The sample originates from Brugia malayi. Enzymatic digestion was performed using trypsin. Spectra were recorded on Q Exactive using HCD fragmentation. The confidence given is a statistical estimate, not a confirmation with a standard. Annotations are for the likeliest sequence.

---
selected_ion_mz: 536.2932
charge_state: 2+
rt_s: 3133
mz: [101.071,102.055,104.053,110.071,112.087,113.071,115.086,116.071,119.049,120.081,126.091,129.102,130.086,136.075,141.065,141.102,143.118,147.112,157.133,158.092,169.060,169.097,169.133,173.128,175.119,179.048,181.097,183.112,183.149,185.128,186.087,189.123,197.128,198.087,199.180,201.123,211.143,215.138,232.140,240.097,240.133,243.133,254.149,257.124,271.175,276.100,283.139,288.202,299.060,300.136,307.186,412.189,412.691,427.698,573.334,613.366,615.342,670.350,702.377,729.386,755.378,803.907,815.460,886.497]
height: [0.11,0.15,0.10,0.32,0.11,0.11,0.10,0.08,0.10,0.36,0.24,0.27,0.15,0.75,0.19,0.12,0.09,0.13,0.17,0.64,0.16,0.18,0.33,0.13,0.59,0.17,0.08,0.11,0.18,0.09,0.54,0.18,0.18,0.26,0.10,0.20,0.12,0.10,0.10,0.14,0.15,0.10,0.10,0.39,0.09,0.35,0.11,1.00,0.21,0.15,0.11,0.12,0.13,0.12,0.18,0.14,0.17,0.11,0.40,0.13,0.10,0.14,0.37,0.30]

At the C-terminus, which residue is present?
Arginine, written R.

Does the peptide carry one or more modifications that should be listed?
None.

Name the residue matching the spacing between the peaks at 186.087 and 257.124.
It works out to 71.037, which fits alanine (A) (residue mass 71.037).

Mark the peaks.
102.055: imm. E | 112.087: imm. R-17 | 158.092: a2 | 169.060: b2-17 | 175.119: y1 | 186.087: b2 | 240.097: b3-17 | 257.124: b3 | 271.175: y2-17 | 288.202: y2 | 573.334: y5 | 702.377: y6 | 815.460: y7 | 886.497: y8

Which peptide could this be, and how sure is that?
1. NAAIEAVDIR (prob. 0.99)

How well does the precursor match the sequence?
Since the calculated m/z is 536.2933, the error works out to -0.2 ppm.

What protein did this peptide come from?
Actin-related protein 2/3 complex subunit (Bma-arx-3, A0A1P6BM25), residues 312 to 321.

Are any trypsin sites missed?
No missed sites.

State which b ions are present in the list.
b2 and b3.